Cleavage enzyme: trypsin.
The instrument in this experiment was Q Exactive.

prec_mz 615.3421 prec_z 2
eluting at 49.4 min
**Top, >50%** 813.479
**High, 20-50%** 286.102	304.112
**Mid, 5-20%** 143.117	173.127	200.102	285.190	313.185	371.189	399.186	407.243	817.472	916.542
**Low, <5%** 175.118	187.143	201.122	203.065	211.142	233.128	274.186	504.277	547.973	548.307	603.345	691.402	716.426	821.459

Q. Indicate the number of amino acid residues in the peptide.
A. Residue count: 11.

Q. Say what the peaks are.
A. 173.13 is int(VT-CO), 175.12 is y1, 201.12 is int(VT), 203.07 is b2, 211.14 is int(IP), 274.19 is y2, 286.10 is b3-H2O, 304.11 is b3, 399.19 is b4-H2O, 407.24 is y7++, 504.28 is y4, 603.35 is y5, 716.43 is y6, 813.48 is y7

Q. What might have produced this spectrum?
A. SDTIPLVTQ(+0.98)VR (prob. 0.95)

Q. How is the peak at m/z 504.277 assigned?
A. For m/z 504.277, the assignment is y4: the last 4 residues (TQVR), charge 1+.

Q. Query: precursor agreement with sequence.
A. A theoretical m/z of 615.3404 puts the error at +2.7 ppm.